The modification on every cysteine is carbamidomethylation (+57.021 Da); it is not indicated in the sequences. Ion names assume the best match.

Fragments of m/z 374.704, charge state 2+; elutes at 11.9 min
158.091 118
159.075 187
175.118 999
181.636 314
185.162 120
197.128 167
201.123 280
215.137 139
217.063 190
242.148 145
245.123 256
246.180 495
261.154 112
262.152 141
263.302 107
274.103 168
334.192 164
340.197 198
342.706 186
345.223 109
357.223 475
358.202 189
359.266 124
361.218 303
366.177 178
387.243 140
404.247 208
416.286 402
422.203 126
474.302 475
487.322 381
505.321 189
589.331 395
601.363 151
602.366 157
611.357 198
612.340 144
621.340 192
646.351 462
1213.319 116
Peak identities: 246.180 is y_2, 359.266 is y_3, 416.286 is y_4, 487.322 is y_5, 601.363 is y_6, 342.706 is parent-CH4SO^2+
Assignment: M[Oxidation]NAGIVK, 0.95
PTMs: oxidation on M1
Elemental formula: C31H57N9O10S
Calculated mass: 747.3949 Da
Matched intensity: 18%
Backbone bonds with an ion: 5 of 6
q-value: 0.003
From protein: Malate dehydrogenase, peroxisomal (MDH3, P32419)
Location: 92-98
Another precursor seems to contribute: TGDLSVR, charge 2, m/z 374.20; its peaks: 159.075 is b_2, 175.118 is y_1, 274.103 is b_3, 361.218 is y_3, 474.302 is y_4, 589.331 is y_5, 646.351 is y_6

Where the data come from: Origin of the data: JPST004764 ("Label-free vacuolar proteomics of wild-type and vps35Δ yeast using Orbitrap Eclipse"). This sample is of Saccharomyces cerevisiae origin. Experimental condition: strain: BY4741; material: isolated vacuoles; genotype: vps35 deletion; time: stationary phase. The protease here was trypsin. Instrument and fragmentation method: Orbitrap Eclipse, HCD.